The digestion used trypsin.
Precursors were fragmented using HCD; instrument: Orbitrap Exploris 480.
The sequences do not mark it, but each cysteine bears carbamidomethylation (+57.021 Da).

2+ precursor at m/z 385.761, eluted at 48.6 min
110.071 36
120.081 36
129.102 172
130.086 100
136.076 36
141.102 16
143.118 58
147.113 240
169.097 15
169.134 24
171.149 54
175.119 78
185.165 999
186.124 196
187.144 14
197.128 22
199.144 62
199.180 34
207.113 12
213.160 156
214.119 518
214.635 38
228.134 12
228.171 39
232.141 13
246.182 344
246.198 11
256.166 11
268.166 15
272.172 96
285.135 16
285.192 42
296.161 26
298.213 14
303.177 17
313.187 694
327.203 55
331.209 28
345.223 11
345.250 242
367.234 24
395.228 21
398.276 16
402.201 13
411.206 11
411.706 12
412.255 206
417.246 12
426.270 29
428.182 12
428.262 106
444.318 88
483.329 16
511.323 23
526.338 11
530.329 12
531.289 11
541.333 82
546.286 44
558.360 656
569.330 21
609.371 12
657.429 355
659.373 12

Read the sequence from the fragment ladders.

The precursor appears at m/z 385.761 with charge 2+; its neutral mass is 769.507 Da.

y series (read from the C-terminus; start 19.018, water plus a proton):
y1 147.113: +128.095 = K
y2 246.182: +99.069 = V
y3 345.250: +99.068 = V
y4 444.318: +99.068 = V
y5 558.360: +114.042 = N
y6 657.429: +99.069 = V
Between the last y ion and the whole peptide (MH+): 113.09 = L/I

Beginning at a proton (1.007), read the b ions from the N-terminus:
b2 213.160: +212.153 = perhaps L/I + V (order unknown)
b3 327.203: +114.043 = N
b4 426.270: +99.067 = V
Delta (MH+ - H2O - last b): 326.23 = a stretch that the mass alone does not identify

Match = LVNVVVK, mass (calc.) = 769.506 Da. Caveat: nothing in these steps tells L from I.

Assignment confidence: very strong
Peaks accounted for: 147.11 is y(1), 246.18 is y(2), 345.25 is y(3), 444.32 is y(4), 558.36 is y(5), 657.43 is y(6), 213.16 is b(2), 327.20 is b(3), 426.27 is b(4), 129.10 is y(1)-18, 130.09 is y(1)-17, 228.17 is y(2)-18, 541.33 is y(5)-17, 185.17 is a(2), 398.28 is a(4), 171.15 is internal VV-28, 186.12 is internal VN-28, 199.14 is internal VV, 214.12 is internal VN, 298.21 is internal VVV, 313.19 is internal VNV, 412.26 is internal VNVV